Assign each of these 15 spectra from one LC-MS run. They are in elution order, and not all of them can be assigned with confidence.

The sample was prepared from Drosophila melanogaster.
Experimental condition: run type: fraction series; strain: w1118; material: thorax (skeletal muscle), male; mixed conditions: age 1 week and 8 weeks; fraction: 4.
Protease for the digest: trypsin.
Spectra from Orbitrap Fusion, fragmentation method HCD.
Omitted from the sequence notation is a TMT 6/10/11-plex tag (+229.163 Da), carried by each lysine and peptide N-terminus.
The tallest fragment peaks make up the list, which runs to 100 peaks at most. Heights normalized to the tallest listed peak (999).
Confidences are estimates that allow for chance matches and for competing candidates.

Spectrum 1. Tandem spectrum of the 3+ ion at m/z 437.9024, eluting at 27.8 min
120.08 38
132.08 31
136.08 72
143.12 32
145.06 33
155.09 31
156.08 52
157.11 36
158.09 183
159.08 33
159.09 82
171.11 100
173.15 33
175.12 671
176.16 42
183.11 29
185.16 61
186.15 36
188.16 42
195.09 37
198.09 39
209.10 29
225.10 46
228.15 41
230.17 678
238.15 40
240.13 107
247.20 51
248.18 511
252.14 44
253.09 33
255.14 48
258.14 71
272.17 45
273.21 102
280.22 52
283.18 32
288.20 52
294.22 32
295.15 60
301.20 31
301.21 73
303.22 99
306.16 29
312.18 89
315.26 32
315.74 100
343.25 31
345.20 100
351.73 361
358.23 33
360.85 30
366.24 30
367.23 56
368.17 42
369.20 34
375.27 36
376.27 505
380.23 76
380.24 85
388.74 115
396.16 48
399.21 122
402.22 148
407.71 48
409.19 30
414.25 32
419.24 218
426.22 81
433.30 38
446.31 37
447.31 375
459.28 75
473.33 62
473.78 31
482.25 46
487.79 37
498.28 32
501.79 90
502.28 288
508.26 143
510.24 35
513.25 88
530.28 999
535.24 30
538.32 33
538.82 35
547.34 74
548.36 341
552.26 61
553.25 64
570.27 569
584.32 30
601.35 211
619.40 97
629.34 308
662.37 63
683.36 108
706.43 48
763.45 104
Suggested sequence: DGQVIGSGGHR (prob. 0.99)
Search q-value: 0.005
Order not shown by the fragments: none
Peak identities: b3 (530.28), cleaved tag (230.17), y1 (175.12), y6 (570.27), b4 (629.34), a3 (502.28), a4 (601.35), y1-17 (158.09), b2 (402.22), y7 (683.36), IGS-18 internal (240.13), b1 (345.20), y2 (312.18), y5 (513.25), y4 (426.22), IGS internal (258.14), y6-17 (553.25), y6-18 (552.26), y2-17 (295.15), y1-18 (157.11), y3 (369.20), y4-17 (409.19)

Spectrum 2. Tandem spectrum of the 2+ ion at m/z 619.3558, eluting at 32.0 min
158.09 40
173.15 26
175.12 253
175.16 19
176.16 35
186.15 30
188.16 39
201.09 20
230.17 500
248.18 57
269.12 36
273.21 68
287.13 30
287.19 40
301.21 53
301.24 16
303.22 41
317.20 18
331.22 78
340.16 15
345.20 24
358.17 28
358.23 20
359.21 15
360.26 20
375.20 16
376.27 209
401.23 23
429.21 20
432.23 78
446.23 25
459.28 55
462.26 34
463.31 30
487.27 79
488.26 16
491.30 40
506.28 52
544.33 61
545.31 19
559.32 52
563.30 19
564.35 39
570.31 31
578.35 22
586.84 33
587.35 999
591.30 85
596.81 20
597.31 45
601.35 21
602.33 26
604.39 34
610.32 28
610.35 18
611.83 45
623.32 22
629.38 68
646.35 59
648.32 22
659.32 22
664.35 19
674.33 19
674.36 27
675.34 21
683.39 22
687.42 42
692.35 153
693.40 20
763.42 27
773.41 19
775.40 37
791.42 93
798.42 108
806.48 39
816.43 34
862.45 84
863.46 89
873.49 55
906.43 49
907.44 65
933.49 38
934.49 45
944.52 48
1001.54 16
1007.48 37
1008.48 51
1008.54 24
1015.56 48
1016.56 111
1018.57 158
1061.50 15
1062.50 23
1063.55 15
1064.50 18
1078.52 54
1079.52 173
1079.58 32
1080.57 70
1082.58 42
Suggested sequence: SDLETSK (prob. 0.85)
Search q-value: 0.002
Order not shown by the fragments: none
Peak identities: cleaved tag (230.17), y1 (376.27), b2 (432.23), y3 (564.35), y5 (806.48), b5 (775.40), y2 (463.31), b4 (674.36), y4 (693.40), b3 (545.31), parent-18^2+ (610.35), b1 (317.20)
Another precursor seems to contribute: TMETVAAER, charge 2, m/z 618.83; its peaks: y1 (175.12), y3 (375.20), y4 (446.23), b2 (462.26), b3 (591.30), y6 (646.35), b4 (692.35), b5 (791.42), b6 (862.45), y8 (906.43), b7 (933.49)

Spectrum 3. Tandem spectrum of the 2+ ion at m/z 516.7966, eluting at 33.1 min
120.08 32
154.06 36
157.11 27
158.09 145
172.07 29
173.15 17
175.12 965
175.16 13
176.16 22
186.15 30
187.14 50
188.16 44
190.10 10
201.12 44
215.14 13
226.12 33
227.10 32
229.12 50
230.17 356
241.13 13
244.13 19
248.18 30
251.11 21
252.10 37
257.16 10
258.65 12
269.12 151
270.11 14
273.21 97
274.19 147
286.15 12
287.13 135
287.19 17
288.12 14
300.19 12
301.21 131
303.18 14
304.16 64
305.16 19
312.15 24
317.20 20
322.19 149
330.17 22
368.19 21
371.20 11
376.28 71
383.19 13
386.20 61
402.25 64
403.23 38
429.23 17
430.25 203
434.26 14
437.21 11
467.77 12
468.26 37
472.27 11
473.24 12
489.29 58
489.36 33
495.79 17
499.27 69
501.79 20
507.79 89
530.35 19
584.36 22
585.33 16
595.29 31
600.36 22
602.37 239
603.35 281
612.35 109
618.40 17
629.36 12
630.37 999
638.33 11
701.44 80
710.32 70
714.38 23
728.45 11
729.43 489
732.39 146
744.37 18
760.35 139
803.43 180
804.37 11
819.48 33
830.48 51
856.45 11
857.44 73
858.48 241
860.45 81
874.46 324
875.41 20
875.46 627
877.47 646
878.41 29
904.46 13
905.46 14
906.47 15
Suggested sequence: AESLVER (prob. 0.55)
Peak identities: b4 (630.37), y1 (175.12), b5 (729.43), cleaved tag (230.17), y5 (603.35), b6 (858.48), a4 (602.37), b2 (430.25), y6 (732.39), y1-17 (158.09), y2-17 (287.13), b1 (301.21), b4-18 (612.35), a1 (273.21), parent-18^2+ (507.79), a5 (701.44), b3-18 (499.27), a2 (402.25), y2 (304.16), y3-17 (386.20), a3 (489.29), a6 (830.48), VE internal (229.12), SL internal (201.12), y3 (403.23), y1-18 (157.11), ESL-18 internal (312.15), y6-18 (714.38), ESL internal (330.17), ESLV internal (429.23), y5-18 (585.33), SLV internal (300.19), y2-18 (286.15)

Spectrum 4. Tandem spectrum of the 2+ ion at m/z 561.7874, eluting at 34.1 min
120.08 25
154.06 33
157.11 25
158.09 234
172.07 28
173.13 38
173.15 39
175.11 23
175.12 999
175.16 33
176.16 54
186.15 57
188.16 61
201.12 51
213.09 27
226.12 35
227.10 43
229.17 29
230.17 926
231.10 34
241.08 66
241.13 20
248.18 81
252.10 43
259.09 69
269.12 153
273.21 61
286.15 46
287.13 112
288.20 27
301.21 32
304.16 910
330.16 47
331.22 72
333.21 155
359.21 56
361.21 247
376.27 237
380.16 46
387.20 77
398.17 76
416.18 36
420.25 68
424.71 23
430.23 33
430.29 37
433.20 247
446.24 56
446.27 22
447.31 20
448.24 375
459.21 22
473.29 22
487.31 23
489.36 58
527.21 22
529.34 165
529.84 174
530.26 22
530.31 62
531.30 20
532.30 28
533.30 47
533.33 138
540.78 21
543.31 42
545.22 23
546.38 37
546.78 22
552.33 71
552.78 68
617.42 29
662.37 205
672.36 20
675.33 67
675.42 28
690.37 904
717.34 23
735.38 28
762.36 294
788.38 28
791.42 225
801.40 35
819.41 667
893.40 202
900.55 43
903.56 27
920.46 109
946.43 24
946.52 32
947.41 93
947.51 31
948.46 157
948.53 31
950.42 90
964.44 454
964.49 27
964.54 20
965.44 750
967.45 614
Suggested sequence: MSLEEER (prob. 0.70)
Peak identities: y1 (175.12), cleaved tag (230.17), y2 (304.16), b4 (690.37), b5 (819.41), b2 (448.24), y6 (762.36), b1 (361.21), y3 (433.20), y1-17 (158.09), a5 (791.42), a4 (662.37), b6 (948.46), a1 (333.21), a3 (533.33), y2-17 (287.13), a6 (920.46), EE internal (259.09), a2 (420.25), parent-18^2+ (552.78), y5 (675.33), EE-18 internal (241.08), SL internal (201.12), SLE internal (330.16), y2-18 (286.15), b3-18 (543.31), SL-28 internal (173.13), y3-17 (416.18), b5-18 (801.40), EE-28 internal (231.10), b2-18 (430.23), y1-18 (157.11), y4-17 (545.22), SLEE internal (459.21), b4-18 (672.36)

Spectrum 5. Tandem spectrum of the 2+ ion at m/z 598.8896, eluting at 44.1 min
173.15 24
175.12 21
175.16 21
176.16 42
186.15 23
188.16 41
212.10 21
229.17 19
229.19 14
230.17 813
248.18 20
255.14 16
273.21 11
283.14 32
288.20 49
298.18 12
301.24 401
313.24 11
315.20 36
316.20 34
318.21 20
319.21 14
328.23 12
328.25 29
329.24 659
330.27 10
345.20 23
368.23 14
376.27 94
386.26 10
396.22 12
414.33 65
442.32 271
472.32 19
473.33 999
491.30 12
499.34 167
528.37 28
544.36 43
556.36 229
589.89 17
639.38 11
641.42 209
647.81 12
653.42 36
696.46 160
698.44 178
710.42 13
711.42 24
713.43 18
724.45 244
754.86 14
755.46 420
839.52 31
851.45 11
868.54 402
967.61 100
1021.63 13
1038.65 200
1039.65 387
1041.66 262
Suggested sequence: not identified

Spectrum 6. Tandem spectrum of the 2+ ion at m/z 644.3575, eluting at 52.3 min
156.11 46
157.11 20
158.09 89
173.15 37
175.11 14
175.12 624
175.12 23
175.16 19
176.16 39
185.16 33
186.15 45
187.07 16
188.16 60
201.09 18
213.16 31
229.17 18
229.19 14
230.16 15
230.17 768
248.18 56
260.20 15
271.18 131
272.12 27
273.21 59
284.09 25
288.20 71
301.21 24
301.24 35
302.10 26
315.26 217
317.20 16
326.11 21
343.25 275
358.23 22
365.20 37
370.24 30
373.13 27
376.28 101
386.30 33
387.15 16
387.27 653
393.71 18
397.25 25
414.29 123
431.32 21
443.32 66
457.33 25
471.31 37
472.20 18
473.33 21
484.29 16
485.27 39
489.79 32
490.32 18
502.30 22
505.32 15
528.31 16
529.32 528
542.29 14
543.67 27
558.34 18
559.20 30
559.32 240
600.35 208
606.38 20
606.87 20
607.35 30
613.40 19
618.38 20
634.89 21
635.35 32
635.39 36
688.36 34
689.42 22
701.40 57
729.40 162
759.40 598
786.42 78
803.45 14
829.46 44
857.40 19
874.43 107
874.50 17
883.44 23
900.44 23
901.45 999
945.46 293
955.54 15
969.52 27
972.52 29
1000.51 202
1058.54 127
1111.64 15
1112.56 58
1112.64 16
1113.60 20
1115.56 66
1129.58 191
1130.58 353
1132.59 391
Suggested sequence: IADGAEDVIR (prob. 0.75)
Peak identities: b7 (901.45), cleaved tag (230.17), y3 (387.27), y1 (175.12), y7 (759.40), b3 (529.32), y9 (945.46), b1 (343.25), a1 (315.26), b8 (1000.51), y2-17 (271.18), b2 (414.29), y8 (874.43), y1-17 (158.09), b6 (786.42), y2 (288.20), y4-17 (485.27), a2 (386.30), VI-28 internal (185.16), parent-18^2+ (635.35), VI internal (213.16), y3-17 (370.24), a8 (972.52), DGAE internal (373.13), b7-18 (883.44), y4 (502.30), y1-18 (157.11), b9 (1113.60), y8-17 (857.40), AE internal (201.09), AD internal (187.07), y4-18 (484.29)

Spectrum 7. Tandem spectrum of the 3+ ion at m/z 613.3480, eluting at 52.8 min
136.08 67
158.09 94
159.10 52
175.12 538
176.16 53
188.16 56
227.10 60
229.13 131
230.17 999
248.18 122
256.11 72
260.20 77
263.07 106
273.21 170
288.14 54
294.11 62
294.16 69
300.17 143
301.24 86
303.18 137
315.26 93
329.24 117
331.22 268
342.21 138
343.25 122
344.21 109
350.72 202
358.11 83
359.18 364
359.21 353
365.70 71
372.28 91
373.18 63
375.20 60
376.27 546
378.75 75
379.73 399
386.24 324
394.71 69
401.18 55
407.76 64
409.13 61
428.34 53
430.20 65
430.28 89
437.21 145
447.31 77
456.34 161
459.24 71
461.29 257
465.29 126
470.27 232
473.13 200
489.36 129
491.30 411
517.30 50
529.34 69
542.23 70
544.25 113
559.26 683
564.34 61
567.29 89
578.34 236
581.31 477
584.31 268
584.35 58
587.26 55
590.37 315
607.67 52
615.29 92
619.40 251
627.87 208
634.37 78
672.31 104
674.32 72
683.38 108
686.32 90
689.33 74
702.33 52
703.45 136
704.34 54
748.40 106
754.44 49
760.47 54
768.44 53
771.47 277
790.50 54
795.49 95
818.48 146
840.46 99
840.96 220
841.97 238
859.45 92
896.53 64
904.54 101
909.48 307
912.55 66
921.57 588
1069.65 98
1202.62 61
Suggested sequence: ILYPGRPEVPPSQR (prob. 0.75)
Peak identities: cleaved tag (230.17), y1 (175.12), y8 (909.48), y5 (584.31), b3 (619.40), b8^2+ (578.34), b9^2+ (627.87), b2 (456.34), y2 (303.18), b6^2+ (465.29), b1 (343.25), y6 (683.38), y13^2+ (748.40), y1-17 (158.09), a1 (315.26), y5-17 (567.29), immonium Y (136.08), b6-17 (912.55), y3-17 (373.18), y11-17 (1202.62), a2 (428.34), b12^2+ (768.44), parent-17^3+ (607.67)

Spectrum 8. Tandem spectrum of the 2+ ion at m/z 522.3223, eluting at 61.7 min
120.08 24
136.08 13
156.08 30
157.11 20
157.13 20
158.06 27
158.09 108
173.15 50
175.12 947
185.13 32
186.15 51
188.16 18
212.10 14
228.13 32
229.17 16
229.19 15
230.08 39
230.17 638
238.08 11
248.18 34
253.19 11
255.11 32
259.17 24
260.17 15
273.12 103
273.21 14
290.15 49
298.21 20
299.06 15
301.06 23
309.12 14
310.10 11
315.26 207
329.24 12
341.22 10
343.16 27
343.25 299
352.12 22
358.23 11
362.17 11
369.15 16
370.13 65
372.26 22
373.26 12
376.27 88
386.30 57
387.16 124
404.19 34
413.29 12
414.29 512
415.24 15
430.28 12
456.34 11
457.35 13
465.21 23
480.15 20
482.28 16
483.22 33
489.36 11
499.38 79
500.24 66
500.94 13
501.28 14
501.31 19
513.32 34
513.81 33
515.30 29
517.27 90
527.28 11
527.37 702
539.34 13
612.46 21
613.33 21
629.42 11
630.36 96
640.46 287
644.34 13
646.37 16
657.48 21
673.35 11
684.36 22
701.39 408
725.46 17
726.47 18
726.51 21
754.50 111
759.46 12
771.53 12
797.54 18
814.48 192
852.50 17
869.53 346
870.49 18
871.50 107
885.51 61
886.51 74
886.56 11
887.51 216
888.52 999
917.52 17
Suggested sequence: LAILNDR (prob. 0.95)
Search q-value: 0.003
Order not shown by the fragments: none
Peak identities: y1 (175.12), b3 (527.37), cleaved tag (230.17), b2 (414.29), y6 (701.39), b6 (869.53), b1 (343.25), b4 (640.46), a1 (315.26), y3-17 (387.16), b5 (754.50), y1-17 (158.09), y2-17 (273.12), y5 (630.36), y4 (517.27), a3 (499.38), y4-17 (500.24), a2 (386.30), y2 (290.15), ND internal (230.08), parent-18^2+ (513.32), y3 (404.19), parent-17^2+ (513.81), AI internal (185.13), LN internal (228.13), LND internal (343.16), y6-17 (684.36), y5-17 (613.33), a5 (726.51), a4 (612.46), AIL internal (298.21), y1-18 (157.11), AI-28 internal (157.13), b6-17 (852.50), ILN internal (341.22)

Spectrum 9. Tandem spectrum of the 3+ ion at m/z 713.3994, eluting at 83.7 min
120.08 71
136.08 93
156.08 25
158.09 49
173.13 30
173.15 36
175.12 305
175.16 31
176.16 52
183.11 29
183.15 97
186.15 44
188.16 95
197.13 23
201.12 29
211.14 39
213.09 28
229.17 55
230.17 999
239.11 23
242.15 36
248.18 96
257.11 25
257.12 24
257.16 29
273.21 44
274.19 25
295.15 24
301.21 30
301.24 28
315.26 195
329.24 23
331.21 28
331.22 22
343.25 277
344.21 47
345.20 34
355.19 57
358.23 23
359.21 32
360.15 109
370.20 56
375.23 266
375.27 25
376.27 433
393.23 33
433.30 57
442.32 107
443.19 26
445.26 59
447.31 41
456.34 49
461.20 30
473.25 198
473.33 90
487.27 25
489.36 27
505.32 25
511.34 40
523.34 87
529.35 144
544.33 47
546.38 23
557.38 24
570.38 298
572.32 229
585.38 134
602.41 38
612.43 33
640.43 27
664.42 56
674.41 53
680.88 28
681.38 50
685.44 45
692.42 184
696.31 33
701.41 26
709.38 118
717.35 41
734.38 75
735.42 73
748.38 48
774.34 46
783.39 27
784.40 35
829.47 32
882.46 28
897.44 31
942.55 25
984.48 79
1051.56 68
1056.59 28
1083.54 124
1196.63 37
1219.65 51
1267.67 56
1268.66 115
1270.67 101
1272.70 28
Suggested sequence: NEVHPIYNLQYLLHR (prob. 0.90)
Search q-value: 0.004
Order not shown by the fragments: P5-I6, Y11-H14
Peak identities: cleaved tag (230.17), y1 (175.12), b3 (572.32), b2 (473.25), b4 (709.38), immonium Y (136.08), a2 (445.26), b4^2+ (355.19), y9 (1219.65), a4 (681.38), y1-17 (158.09), b1 (344.21), a3 (544.33), b8 (1196.63), y6 (829.47), y8 (1056.59), y5 (701.41), y7 (942.55), y2-17 (295.15)

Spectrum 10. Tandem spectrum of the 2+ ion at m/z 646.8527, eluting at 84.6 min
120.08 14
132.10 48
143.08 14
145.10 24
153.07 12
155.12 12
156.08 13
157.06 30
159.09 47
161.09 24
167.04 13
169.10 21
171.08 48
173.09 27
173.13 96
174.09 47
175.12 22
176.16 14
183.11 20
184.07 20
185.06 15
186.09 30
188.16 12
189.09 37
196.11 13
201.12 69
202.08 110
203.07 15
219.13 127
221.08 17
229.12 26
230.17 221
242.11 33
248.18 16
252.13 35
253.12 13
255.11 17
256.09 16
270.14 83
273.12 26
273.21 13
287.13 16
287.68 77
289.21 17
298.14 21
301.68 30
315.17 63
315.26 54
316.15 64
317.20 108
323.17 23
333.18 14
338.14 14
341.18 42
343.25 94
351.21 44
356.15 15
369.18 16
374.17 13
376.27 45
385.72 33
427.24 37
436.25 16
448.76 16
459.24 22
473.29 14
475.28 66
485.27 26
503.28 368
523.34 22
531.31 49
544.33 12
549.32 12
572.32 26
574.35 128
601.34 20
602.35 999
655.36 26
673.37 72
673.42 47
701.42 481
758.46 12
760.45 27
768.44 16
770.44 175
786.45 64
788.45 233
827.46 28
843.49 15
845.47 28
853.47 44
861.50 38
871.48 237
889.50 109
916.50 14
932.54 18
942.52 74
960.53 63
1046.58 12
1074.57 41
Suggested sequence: SWVVSTANSI (prob. 0.99)
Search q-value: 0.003
Order not shown by the fragments: none
Peak identities: b3 (602.35), b4 (701.42), b2 (503.28), b6-18 (871.48), b5 (788.45), cleaved tag (230.17), b5-18 (770.44), a3 (574.35), y2 (219.13), NS internal (202.08), b6 (889.50), b1 (317.20), b7-18 (942.52), y2-18 (201.12), a2 (475.28), y3-17 (316.15), b7 (960.53), y3-18 (315.17), ST-18 internal (171.08), y1 (132.10), immonium W (159.09), NS-28 internal (174.09), a4 (673.42), b8 (1074.57), a6 (861.50), ST internal (189.09), AN internal (186.09), a5 (760.45), TA internal (173.09), ANS internal (273.12), b2-18 (485.27), ST-28 internal (161.09), TA-28 internal (145.10), NS-18 internal (184.07), a7 (932.54), ANS-18 internal (255.11), a1 (289.21), TAN internal (287.13), y3 (333.18), STAN internal (374.17), a8 (1046.58)

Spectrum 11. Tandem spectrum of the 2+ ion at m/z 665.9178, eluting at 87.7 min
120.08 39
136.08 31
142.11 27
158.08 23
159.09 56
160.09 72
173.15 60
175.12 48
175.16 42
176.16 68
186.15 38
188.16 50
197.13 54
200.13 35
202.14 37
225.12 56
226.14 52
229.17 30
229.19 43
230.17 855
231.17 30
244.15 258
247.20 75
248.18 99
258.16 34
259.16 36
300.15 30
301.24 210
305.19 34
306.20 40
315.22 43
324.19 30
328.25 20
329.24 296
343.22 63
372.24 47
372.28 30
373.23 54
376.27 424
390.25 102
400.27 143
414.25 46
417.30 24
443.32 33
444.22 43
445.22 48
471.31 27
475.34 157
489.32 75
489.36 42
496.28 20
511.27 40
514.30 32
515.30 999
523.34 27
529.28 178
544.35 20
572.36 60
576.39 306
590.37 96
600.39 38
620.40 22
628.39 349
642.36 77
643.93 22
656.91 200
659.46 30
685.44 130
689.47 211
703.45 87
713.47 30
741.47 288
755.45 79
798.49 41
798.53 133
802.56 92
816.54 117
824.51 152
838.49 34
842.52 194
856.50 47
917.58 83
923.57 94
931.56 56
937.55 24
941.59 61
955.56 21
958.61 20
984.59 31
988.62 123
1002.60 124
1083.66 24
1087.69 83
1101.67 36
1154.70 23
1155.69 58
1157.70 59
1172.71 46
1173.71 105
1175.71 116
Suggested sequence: IGDIVDIK (prob. 0.25); else LGDLVDLK (prob. 0.25)
The sequence fits with Ile and with Leu.
Peak identities for the first candidate: b3 (515.30), cleaved tag (230.17), y1 (376.27), b4 (628.39), parent-18^2+ (656.91), b2 (400.27), y5-18 (798.53), y4-18 (685.44), y5 (816.54), y4 (703.45), y6 (931.56), y2 (489.36), a4 (600.39), a2 (372.28), b7-18 (937.55), b7 (955.56)

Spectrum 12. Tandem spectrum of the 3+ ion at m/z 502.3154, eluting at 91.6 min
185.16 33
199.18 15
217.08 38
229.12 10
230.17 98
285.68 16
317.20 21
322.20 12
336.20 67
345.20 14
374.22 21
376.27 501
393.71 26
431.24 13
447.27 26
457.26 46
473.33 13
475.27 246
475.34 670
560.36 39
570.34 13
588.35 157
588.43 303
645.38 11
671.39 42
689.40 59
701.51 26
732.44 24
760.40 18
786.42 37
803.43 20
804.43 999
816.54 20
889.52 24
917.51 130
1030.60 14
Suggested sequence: MLMAQIIVK (prob. 0.70)
Peak identities: b5 (804.43), y2 (475.34), y1 (376.27), y3 (588.43), b6 (917.51), cleaved tag (230.17), b5-18 (786.42), y4 (701.51), a6 (889.52), b7 (1030.60)

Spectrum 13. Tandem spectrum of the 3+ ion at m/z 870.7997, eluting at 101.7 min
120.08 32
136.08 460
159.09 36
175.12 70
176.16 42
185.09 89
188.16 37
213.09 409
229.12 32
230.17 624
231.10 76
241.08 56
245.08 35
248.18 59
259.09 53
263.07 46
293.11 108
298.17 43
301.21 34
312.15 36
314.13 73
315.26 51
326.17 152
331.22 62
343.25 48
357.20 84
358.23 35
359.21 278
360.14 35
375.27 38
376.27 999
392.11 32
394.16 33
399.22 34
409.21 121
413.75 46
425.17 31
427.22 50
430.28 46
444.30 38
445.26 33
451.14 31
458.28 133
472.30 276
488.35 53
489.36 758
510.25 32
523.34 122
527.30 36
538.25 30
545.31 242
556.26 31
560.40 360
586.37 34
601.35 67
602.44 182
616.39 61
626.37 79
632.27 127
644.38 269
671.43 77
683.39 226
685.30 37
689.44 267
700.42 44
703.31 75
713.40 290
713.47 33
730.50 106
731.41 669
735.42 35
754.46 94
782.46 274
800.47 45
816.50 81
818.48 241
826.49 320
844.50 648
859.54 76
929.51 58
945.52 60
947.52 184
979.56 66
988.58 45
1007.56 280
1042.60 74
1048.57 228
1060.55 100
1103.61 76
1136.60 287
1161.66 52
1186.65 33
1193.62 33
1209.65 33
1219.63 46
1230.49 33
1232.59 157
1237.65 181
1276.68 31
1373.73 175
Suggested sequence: EVSVSLYETPDLTEEEALK (prob. 0.99)
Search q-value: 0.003
Order not shown by the fragments: none
Peak identities: y1 (376.27), y2 (489.36), b5 (731.41), b6 (844.50), cleaved tag (230.17), immonium Y (136.08), PD internal (213.09), y3 (560.40), b6-18 (826.49), b5-18 (713.40), b8 (1136.60), b7 (1007.56), b1 (359.21), b4 (644.38), y4 (689.44), b3 (545.31), y5 (818.48), y7 (1048.57), y6 (947.52), b9 (1237.65), y10 (1373.73), PDL internal (326.17), b2 (458.28), YE internal (293.11), PD-28 internal (185.09), a6 (816.50), b4-18 (626.37), y4-18 (671.43), ET internal (231.10), TPD internal (314.13), a7 (979.56), a1 (331.22), a4 (616.39), y6-18 (929.51), EE-18 internal (241.08), EE internal (259.09), y8 (1161.66), TPDL internal (427.22), b9-18 (1219.63), a2 (430.28), y5-18 (800.47), PDLTEE internal (685.30), b3-18 (527.30), TEE internal (360.14), YET internal (394.16), a9 (1209.65), DL internal (229.12), y9 (1276.68), PDLTE internal (556.26)

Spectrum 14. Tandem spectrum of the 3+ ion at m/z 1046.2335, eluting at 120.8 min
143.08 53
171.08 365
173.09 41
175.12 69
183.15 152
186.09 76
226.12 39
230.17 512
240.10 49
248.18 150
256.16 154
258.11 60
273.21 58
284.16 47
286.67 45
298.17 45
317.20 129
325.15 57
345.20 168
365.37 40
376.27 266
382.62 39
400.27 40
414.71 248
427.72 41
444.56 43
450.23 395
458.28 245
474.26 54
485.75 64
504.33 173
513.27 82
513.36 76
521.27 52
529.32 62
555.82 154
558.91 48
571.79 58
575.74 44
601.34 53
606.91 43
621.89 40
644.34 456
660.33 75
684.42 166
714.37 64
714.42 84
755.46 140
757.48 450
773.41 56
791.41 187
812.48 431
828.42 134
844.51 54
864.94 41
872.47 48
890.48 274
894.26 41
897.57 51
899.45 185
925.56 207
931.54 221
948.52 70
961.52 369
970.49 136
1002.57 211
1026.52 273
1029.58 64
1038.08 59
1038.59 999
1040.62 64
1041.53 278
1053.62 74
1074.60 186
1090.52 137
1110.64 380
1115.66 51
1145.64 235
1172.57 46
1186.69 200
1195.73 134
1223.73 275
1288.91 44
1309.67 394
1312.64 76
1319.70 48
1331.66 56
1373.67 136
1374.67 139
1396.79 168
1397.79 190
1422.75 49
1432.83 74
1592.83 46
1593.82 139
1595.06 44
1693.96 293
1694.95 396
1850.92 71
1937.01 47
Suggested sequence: SPWNNAAATTSIPISPTSANLVLVNNVR (prob. 0.90)
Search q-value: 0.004
Order not shown by the fragments: P2-N4, T9-I12, P13-S15, P16-A19, N20-V22, V24-V27
Peak identities: cleaved tag (230.17), y16 M+1 (1694.95), y16 (1693.96), b8 (1041.53), y13 M+1 (1397.79), b6 (899.45), y13 (1396.79), b7 (970.49), b5 (828.42), b1 (317.20), y6 (714.42), b11-18 (1312.64), y1 (175.12), b4 (714.37), y9 (1040.62), y5 (601.34)

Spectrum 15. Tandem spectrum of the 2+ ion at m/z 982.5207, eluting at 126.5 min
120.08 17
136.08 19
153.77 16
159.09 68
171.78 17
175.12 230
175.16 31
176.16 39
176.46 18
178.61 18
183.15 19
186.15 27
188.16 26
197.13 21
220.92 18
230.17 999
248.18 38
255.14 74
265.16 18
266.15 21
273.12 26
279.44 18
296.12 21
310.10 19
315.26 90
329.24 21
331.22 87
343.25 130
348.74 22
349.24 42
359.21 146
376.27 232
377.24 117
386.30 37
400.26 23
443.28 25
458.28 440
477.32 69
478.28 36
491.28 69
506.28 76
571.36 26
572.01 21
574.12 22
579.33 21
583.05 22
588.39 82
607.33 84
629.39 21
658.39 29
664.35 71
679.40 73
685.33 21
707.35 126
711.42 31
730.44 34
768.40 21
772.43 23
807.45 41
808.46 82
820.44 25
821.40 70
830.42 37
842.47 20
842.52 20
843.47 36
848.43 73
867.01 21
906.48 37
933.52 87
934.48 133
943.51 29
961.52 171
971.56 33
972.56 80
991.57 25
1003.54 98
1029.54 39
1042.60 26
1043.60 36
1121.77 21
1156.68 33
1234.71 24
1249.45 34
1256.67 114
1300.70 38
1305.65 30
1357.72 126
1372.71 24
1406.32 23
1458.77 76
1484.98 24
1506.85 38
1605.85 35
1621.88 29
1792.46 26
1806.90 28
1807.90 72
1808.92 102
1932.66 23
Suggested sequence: EFTGPSLPVSMVFAPR (prob. 0.90)
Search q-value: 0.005
Order not shown by the fragments: P5-S6, V9-P15
Peak identities: cleaved tag (230.17), y1 (175.12), b7 (961.52), b1 (359.21), y13 (1357.72), y9 (1003.54), a7 (933.52), a1 (331.22), b3 (607.33), y14 (1458.77), b2 (506.28), y2-17 (255.14), b6 (848.43), b4 (664.35), y12 (1300.70), b6-18 (830.42), y8 (906.48), a2 (478.28), y15 (1605.85), b7-18 (943.51), a6 (820.44), a3 (579.33), immonium F (120.08)